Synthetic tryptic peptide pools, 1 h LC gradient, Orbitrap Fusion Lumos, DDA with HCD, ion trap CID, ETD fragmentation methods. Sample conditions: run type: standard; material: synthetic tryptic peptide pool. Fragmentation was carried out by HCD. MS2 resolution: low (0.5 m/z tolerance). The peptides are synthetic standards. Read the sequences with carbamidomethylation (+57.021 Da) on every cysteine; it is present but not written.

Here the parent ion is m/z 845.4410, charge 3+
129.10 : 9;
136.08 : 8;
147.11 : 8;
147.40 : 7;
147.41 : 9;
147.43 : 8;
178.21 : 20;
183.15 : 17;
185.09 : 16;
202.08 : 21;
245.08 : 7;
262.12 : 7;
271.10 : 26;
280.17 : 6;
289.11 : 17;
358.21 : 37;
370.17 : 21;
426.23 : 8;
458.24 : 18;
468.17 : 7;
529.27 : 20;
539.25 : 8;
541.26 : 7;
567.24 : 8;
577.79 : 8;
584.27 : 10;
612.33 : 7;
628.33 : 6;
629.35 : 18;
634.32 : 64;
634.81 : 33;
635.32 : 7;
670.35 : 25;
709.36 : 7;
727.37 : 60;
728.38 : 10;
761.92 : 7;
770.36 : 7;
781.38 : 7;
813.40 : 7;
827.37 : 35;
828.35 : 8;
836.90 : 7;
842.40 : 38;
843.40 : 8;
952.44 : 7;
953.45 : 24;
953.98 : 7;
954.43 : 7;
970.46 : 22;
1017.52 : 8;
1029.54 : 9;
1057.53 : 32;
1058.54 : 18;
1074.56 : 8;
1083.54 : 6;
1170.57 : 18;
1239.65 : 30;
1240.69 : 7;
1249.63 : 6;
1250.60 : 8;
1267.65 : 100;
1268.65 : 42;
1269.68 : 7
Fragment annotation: no ion series assigned
Proposed sequence: none found